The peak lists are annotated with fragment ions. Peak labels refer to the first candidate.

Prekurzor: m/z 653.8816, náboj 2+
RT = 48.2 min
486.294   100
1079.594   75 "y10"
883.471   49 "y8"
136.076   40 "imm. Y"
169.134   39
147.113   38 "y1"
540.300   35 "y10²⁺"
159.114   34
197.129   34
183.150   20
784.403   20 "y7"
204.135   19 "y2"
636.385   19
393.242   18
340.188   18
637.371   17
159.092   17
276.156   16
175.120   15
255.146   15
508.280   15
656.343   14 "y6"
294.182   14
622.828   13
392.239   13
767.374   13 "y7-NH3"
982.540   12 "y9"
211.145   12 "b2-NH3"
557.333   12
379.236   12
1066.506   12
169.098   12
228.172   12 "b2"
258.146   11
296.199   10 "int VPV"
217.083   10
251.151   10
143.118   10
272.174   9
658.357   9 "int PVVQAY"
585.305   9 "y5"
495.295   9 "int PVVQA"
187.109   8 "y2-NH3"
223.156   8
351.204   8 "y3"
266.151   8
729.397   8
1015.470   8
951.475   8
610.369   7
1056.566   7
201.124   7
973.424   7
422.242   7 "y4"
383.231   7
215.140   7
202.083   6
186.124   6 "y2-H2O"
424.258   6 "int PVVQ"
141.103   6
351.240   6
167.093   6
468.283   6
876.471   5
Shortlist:
#1 KVPVVQAYAFGK	99%
Error: +3.2 ppm
Cleavages seen: 10 of 11

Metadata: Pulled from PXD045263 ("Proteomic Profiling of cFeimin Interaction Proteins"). The biological material was derived from Homo sapiens. Conditions of this sample: strain: HSkMC; material: skeletal muscle cells; genotype: overexpression of Flag-tagged cFeimin; treatment: adenoviral infection; bait Flag-cFeimin; time: 48 h differentiation; extract: anti-Flag (DYKDDDK) agarose pull-down; fraction: gel region 50-75 kDa. Protease: trypsin. Measured on Orbitrap Fusion (HCD).